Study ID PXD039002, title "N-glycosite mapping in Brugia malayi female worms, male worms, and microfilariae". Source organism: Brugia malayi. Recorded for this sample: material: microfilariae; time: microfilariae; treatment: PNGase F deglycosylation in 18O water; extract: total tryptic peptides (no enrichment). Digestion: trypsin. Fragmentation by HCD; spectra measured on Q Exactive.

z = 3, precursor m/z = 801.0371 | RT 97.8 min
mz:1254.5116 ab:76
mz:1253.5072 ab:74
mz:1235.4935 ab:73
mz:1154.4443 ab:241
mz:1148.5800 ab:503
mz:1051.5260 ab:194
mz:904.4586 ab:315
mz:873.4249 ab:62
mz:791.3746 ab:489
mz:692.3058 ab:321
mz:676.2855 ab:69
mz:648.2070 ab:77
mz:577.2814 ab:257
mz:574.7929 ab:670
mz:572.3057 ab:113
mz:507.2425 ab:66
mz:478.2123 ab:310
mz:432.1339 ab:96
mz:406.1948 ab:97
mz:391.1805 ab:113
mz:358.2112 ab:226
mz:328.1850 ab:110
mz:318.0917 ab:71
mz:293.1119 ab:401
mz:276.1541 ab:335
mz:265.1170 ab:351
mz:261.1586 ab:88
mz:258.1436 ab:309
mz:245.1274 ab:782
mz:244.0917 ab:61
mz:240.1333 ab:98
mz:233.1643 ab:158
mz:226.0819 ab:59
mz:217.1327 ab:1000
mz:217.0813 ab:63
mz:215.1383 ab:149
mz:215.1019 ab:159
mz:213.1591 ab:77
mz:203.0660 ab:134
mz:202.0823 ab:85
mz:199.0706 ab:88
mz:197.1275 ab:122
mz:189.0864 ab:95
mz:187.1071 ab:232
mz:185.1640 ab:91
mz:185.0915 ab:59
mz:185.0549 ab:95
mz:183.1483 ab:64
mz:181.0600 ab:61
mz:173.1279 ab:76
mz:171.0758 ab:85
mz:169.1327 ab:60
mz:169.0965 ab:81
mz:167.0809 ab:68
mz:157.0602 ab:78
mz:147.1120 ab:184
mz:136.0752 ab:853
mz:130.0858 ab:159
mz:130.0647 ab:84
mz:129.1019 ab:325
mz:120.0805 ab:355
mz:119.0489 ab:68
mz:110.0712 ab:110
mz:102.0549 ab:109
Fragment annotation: y1 +K = 147.11, y2 +E = 276.15, y3 +D = 391.18, y4 +S = 478.21, y5 +V = 577.28, y6 +D = 692.31, y7 +V = 791.37, y8 +I = 904.46, y9 +F = 1051.53, y10 +P = 1148.58, y10++ = 574.79, b2 +YE = 293.11, b3 +L = 406.19, b4 +T = 507.24, b10 = 1154.44, b11 +V = 1253.51, y1-H2O = 129.10, y1-NH3 = 130.09, y2-H2O = 258.14, b11-H2O = 1235.49, a2 = 265.12, internal-VS-H2O = 169.10, internal-VP-CO = 169.13, internal-TS-H2O = 171.08, internal-SD-H2O = 185.05, internal-IV-CO = 185.16, internal-VS = 187.11, internal-TS = 189.09, internal-VP = 197.13, internal-SE-H2O = 199.07, internal-NS = 202.08, internal-SD = 203.07, internal-IV = 213.16, internal-DV = 215.10, internal-LT = 215.14, internal-SE = 217.08, internal-PF-CO = 217.13, internal-EN-H2O = 226.08, internal-FI-CO = 233.16, internal-EN = 244.09, internal-PF = 245.13, internal-FI = 261.16, internal-SDD = 318.09, internal-IVD = 328.19, internal-PFI = 358.21, internal-NSDD = 432.13, internal-PFIVD = 572.31, imm(E) = 102.05, imm(F) = 120.08, imm(Y) = 136.08, b11 isotope = 1254.51
Ranked matches:
#1 YELTSENSDDVPFIVDVSDEK (confidence 0.99)
PTMs: none
Chemical formula: C104H157N23O42
Monoisotopic mass: 2400.0856 Da
Share of listed intensity explained: 92%
Backbone bonds with an ion: 14 of 20
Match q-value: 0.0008
Order not fixed by the main ion series: Y1-E2, S5-D10